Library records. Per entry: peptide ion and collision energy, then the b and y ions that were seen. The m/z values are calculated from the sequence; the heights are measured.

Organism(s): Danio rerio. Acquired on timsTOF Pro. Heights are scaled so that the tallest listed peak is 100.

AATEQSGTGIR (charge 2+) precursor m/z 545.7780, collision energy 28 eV
590.326=100 [y6] 503.294=75 [y5] 718.384=75 [y7] 847.427=56 [y8] 446.272=29 [y4]
373.172=28 [b4] 645.284=27 [b7] 948.474=26 [y9] 288.203=20 [y2] 244.129=19 [b3]
803.353=19 [b9] 345.224=17 [y3] 1019.512=13 [y10] 588.262=9 [b6] 501.230=4 [b5]

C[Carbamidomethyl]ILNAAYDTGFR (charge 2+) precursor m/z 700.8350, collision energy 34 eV
274.122=100 [b2] 480.257=67 [y4] 387.206=61 [b3] 1127.548=38 [y10] 379.209=27 [y3]
643.323=27 [b6] 572.286=24 [b5] 595.283=23 [y5] 501.249=22 [b4] 829.384=20 [y7]
322.187=16 [y2] 900.421=12 [y8] 758.347=9 [y6] 806.387=7 [b7] 1014.464=4 [y9]

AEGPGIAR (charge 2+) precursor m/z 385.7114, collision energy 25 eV
416.262=100 [y4] 258.108=42 [b3] 246.156=24 [y2] 355.161=24 [b4] 359.240=21 [y3]
525.267=21 [b6] 596.304=17 [b7] 412.183=14 [b5]

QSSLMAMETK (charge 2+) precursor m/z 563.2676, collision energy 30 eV
579.281=100 [y5] 416.214=61 [b4] 710.321=58 [y6] 377.203=49 [y3] 547.254=40 [b5]
216.098=23 [b2] 997.469=21 [y9] 910.437=19 [y8] 508.244=12 [y4] 823.405=10 [y7]
248.160=8 [y2]

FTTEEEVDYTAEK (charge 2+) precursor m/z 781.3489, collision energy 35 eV
448.240=100 [y4] 479.214=65 [b4] 954.441=61 [y8] 611.304=57 [y5] 249.123=39 [b2]
836.367=38 [b7] 1313.574=36 [y11] 1215.505=33 [b10] 1083.484=30 [y9] 347.193=29 [y3]
608.256=29 [b5] 737.299=29 [b6] 350.171=26 [b3] 1212.527=13 [y10] 825.399=12 [y7]
726.330=11 [y6]

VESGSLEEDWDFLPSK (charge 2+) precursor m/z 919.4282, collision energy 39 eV
331.198=100 [y3] 1378.652=56 [y11] 702.330=53 [b7] 229.118=46 [b2] 946.400=45 [b9]
1132.479=44 [b10] 234.145=42 [y2] 316.150=40 [b3] 706.377=39 [y6] 573.288=37 [b6]
460.204=36 [b5] 831.373=30 [b8] 591.350=21 [y5] 1522.706=18 [y13] 1007.483=15 [y8]
444.282=11 [y4] 1136.526=10 [y9] 892.456=9 [y7]

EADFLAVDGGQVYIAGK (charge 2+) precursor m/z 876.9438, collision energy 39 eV
316.114=100 [b3] 388.255=43 [y4] 204.134=31 [y2] 275.171=29 [y3] 746.372=29 [b7]
463.182=28 [b4] 647.304=25 [b6] 835.467=23 [y8] 201.087=22 [b2] 975.442=22 [b10]
1007.516=22 [y10] 778.446=21 [y7] 1177.621=18 [y12] 1202.569=16 [b12] 551.319=15 [y5]
1106.584=11 [y11] 892.489=8 [y9] 576.266=7 [b5] 918.420=7 [b9] 1290.705=6 [y13]
650.387=6 [y6] 861.399=5 [b8]

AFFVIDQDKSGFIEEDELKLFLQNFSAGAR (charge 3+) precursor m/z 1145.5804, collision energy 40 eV
578.334=100 [b5] 797.441=93 [y14^2] 366.181=68 [b3] 303.178=61 [y3] 465.250=60 [b4]
676.378=50 [y12^2] 850.417=50 [y8] 936.446=50 [b8] 246.156=41 [y2] 985.955=39 [b17^2]
921.433=33 [b16^2] 693.361=32 [b6] 1064.541=31 [b9] 1106.544=31 [b19^2] 461.247=30 [y5]
854.954=23 [y15^2] 983.997=23 [y17^2] 1223.653=22 [y11] 608.315=19 [y6] 963.501=19 [y9]
1110.569=17 [y10] 1293.162=17 [b22^2] 1163.086=11 [b20^2] 1151.573=9 [b10] 732.920=8 [y13^2]
821.419=8 [b7]

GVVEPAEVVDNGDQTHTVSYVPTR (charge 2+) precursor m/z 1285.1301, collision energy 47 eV
472.288=100 [y4] 722.383=94 [y6] 1109.547=88 [b11] 880.477=84 [b9] 373.219=78 [y3]
781.409=69 [b8] 553.298=63 [b6] 922.499=51 [y8] 482.261=47 [b5] 995.504=45 [b10]
1460.713=45 [y13] 821.452=43 [y7] 1288.664=41 [y11] 1574.756=29 [y14] 385.208=22 [b4]
1059.558=20 [y9]

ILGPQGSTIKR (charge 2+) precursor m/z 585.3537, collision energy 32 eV
661.399=100 [y6] 943.532=44 [y9] 789.458=33 [y7] 517.346=16 [y4] 604.378=15 [y5]
416.298=14 [y3] 227.175=13 [b2] 284.197=13 [b3] 1056.616=11 [y10] 867.493=9 [b9]
303.214=8 [y2] 381.250=7 [b4] 886.510=7 [y8] 509.308=6 [b5] 566.330=5 [b6]
754.409=5 [b8]

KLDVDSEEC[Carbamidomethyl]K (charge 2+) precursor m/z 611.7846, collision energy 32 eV
307.143=100 [y2] 565.229=56 [y4] 787.383=45 [b7] 652.261=44 [y5] 1094.467=44 [y9]
436.186=41 [y3] 981.383=39 [y8] 242.186=32 [b2] 456.282=30 [b4] 357.213=30 [b3]
571.309=25 [b5] 916.426=22 [b8] 767.288=18 [y6] 1076.456=18 [b9] 866.356=17 [y7]

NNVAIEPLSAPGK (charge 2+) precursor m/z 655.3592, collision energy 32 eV
982.557=100 [y10] 798.436=99 [y8] 669.393=97 [y7] 328.162=82 [b3] 301.187=46 [y3]
229.093=45 [b2] 399.199=45 [b4] 911.520=43 [y9] 372.224=38 [y4] 459.256=28 [y5]
512.283=28 [b5] 572.340=27 [y6] 851.462=17 [b8] 641.325=15 [b6] 1081.625=7 [y11]